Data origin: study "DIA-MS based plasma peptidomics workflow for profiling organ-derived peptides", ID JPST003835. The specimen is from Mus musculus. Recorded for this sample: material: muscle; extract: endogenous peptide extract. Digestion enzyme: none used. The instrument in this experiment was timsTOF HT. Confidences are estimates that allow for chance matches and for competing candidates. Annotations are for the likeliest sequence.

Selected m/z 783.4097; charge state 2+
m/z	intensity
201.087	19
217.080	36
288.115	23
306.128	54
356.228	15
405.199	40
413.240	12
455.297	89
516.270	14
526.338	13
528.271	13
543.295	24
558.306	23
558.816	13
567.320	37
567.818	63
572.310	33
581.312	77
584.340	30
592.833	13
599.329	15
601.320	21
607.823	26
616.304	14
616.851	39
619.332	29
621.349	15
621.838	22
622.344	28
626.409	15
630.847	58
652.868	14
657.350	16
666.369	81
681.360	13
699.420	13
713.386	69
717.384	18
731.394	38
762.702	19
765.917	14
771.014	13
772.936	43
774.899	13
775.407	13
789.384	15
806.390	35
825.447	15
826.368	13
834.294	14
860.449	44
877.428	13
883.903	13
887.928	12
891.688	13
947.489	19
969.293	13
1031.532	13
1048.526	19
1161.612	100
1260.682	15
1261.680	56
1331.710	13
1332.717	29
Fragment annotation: internal AE at 201.087 | y2-H2O at 217.080 | y3-H2O at 288.115 | y3 at 306.128 | b4 at 356.228 | y4 at 405.199 | internal LVAE at 413.240 | b5 at 455.297 | b6-NH3 at 567.320 | b11-H2O(2+) at 572.310 | b11(2+) at 581.312 | b6 at 584.340 | y6-H2O at 601.320 | y6 at 619.332 | b12-H2O(2+) at 621.838 | b12-NH3(2+) at 622.344 | b12(2+) at 630.847 | b13-H2O(2+) at 657.350 | b13(2+) at 666.369 | b7 at 713.386 | prec-NH3(2+) at 774.899 | prec-NH3(2+)+i at 775.407 | b8 at 860.449 | b9 at 947.489 | b10 at 1048.526 | b11 at 1161.612 | b12 at 1260.682 | b13 at 1331.710
ID: GKIGVEEFSTLVAES (99%)
Molecular formula: C69H112N16O25
Monoisotopic mass: 1564.7985 Da
Precursor mass error: +4.1 ppm
Matched intensity: 58%
Bonds covered: 10 of 14
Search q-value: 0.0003
Protein's organism: Mus musculus